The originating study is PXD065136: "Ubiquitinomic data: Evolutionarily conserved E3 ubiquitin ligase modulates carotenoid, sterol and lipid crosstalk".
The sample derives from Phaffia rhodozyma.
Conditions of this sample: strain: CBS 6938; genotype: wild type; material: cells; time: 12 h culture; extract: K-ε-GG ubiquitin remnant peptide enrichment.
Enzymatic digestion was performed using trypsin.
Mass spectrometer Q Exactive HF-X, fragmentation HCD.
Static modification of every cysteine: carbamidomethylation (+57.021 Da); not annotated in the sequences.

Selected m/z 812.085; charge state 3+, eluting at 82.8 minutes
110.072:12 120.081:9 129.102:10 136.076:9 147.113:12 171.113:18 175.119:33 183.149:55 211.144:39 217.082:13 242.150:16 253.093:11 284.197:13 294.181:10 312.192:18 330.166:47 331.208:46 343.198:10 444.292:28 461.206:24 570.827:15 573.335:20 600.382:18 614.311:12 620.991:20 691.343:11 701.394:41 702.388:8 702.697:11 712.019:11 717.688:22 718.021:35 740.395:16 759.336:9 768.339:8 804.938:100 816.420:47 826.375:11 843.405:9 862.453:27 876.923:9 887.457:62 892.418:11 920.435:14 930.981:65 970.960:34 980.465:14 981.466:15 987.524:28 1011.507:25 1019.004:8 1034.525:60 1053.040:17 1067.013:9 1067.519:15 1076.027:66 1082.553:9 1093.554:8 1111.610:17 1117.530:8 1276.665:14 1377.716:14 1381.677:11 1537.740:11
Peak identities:
ion	m/z
y1	175.119
y3	331.208
y4	444.292
y5	573.335
y6	701.394
y7	816.420
y8	887.457
y9	1034.525
y10	1276.665
y11	1377.716
y12	1537.740
y14 2+	876.923
y15 2+	920.435
y16 2+	970.960
y18 2+	1076.027
y18 3+	717.688
b2	171.113
b3	284.197
y18-H2O 2+	1067.013
y18-NH3 2+	1067.519
internal-IP-CO	183.149
internal-IP	211.144
internal-PLT-H2O	294.181
internal-PLT	312.192
internal-PLTSSQ	614.311
immonium F	120.081
y18 3+ isotope	718.021
Shortlist:
1. LGIPLTSSQCTK[GG]FADQEIGVR [almost certain]
Mods: a diglycine remnant of ubiquitin on K12
Theoretical neutral mass: 2433.2322 Da
Matched intensity: 53%
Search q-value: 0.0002
Taxon: Phaffia rhodozyma